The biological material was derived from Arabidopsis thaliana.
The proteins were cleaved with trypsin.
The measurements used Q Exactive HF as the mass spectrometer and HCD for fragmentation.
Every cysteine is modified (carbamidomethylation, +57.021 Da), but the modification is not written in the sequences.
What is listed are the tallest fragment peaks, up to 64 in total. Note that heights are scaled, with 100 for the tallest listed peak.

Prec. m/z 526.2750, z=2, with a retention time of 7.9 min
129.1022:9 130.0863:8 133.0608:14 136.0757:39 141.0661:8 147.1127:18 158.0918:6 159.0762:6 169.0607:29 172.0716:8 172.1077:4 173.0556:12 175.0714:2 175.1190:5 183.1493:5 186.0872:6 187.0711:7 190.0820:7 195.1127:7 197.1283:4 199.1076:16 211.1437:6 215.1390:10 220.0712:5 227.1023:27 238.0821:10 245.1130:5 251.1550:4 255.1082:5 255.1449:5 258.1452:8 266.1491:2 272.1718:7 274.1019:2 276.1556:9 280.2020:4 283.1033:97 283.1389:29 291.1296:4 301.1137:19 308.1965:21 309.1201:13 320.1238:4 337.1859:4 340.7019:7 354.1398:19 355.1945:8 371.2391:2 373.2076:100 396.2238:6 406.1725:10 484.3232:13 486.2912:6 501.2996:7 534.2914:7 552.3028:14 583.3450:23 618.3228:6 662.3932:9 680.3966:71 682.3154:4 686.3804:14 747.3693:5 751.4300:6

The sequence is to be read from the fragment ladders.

The precursor m/z of 526.2750 at charge 2+ translates to a neutral mass of 1050.535 Da.

y ions, from the C-terminus, starting at water plus a proton (19.018):
y1 147.1127: +128.0949 = K
y2 276.1556: +129.0429 = E
y3 373.2076: +97.0520 = P
y4 486.2912: +113.0836 = L/I
y5 583.3450: +97.0538 = P
y6 680.3966: +97.0516 = P
y7 751.4300: +71.0334 = A
Step from the final y ion to the whole peptide (MH+): 300.11 = a gap (could be H + Y, or N + W, in either order)

In the b series, reading runs from the N-terminus and begins at a proton (1.007):
b 187.0711: +186.0638 = a gap (could be W, or A + D, or E + G, in either order)
b 301.1137: +114.0426 = N

From these steps alone: [gap 186.0638]NAPPLPEK. L stands for leucine or isoleucine, which have the same mass.

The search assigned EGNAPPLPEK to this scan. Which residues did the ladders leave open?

Gap 186.0638 -> EG (186.064)
Calculated mass 1050.535 Da; observed 1050.535 Da.

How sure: 99%
Ions assigned:
129.1022	y(1)-H2O
130.0863	y(1)-NH3
147.1127	y(1)
158.0918	int(NA-CO)
159.0762	a(2)
169.0607	b(2)-H2O
172.0716	int(GN)
183.1493	int(PL-CO)
186.0872	int(NA)
187.0711	b(2)
195.1127	int(PP)
199.1076	int(PE-CO)
211.1437	int(PL)
227.1023	int(PE)
258.1452	y(2)-H2O
266.1491	int(APP)
276.1556	y(2)
283.1033	b(3)-H2O
283.1389	int(NAP)
301.1137	b(3)
308.1965	int(PPL)
340.7019	y(6)++
354.1398	b(4)-H2O
355.1945	y(3)-H2O
373.2076	y(3)
486.2912	y(4)
534.2914	int(PPLPE)
583.3450	y(5)
680.3966	y(6)
751.4300	y(7)